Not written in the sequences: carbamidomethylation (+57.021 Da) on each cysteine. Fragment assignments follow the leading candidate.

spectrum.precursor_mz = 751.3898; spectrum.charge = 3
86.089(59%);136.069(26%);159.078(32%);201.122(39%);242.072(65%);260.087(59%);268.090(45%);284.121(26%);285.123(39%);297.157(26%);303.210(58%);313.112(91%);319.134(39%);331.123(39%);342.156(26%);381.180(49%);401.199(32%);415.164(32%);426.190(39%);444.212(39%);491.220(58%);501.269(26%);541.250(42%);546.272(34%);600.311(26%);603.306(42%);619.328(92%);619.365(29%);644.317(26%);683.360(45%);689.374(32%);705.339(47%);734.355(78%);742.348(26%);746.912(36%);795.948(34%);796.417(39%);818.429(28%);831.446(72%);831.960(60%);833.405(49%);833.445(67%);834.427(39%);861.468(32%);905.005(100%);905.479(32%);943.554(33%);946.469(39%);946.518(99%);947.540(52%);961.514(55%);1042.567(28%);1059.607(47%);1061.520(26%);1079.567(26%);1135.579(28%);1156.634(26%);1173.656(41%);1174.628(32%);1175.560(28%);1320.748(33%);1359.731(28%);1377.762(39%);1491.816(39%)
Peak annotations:
| m/z | ion |
|---|---|
| 303.21 | y(2)+ |
| 619.33 | y(6)+ |
| 734.36 | y(7)+ |
| 833.41 | y(8)+ |
| 831.45 | y(16)++ |
| 961.51 | y(18)++ |
| 260.09 | b(3)+ |
| 331.12 | b(4)+ |
| 444.21 | b(5)+ |
| 1042.57 | y(10)-NH3+ |
| 313.11 | b(4)-H2O+ |
| 426.19 | b(5)-H2O+ |
| 1061.52 | b(11)-H2O+ |
| 1175.56 | b(12)-H2O+ |
Candidate: GDSALFAVNGFNILVDGGSDRK (90%)
Modifications: none | Calculated monoisotopic mass: 2251.1233 Da | Matched intensity: 27% | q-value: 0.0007 | Source protein: Microtubule-associated protein 1A (MAP1A, P78559) | Location: 48-69 | Organism: Homo sapiens | Precursor neutral mass: 2251.148 Da | Residues whose order the peaks leave open: G1-S3, A7-L14, G17-D20, R21-K22

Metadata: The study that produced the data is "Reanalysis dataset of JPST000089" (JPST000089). The sample is from Homo sapiens. Fibroblast protein digest analysed without prefractionation on a 2 m monolithic silica C18 capillary column, TripleTOF 5600; searched with ProteinPilot, X!Tandem and Comet against UniProt/Swiss-Prot human, 1% FDR by target-decoy. The sample: strain: TIG-120; material: dermal fibroblast cells. Protein cleavage by trypsin. MS/MS acquired on TripleTOF 5600.